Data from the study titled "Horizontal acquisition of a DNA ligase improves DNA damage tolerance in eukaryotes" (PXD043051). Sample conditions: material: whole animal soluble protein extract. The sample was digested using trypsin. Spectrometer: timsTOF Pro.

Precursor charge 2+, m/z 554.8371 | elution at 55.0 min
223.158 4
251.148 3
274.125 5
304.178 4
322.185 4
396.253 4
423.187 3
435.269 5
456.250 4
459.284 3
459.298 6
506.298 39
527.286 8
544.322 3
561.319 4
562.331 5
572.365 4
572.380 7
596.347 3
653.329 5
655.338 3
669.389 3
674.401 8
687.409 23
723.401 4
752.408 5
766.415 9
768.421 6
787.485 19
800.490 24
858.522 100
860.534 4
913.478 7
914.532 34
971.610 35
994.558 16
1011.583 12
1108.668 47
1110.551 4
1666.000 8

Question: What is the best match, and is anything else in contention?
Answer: HLALIC(cam)ILR [very high]

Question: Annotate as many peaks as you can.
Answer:
  561.319 y4
  674.401 y5
  787.485 y6
  858.522 y7
  971.610 y8
  251.148 b2
  322.185 b3
  435.269 b4
  304.178 b3-H2O
  223.158 a2
  1108.668 prec
Looks chimeric with: VPNLDLAQLK, charge 2, m/z 555.83; its peaks: y5 572.380, b7 723.401, y7 800.490, y8 914.532, y9 1011.583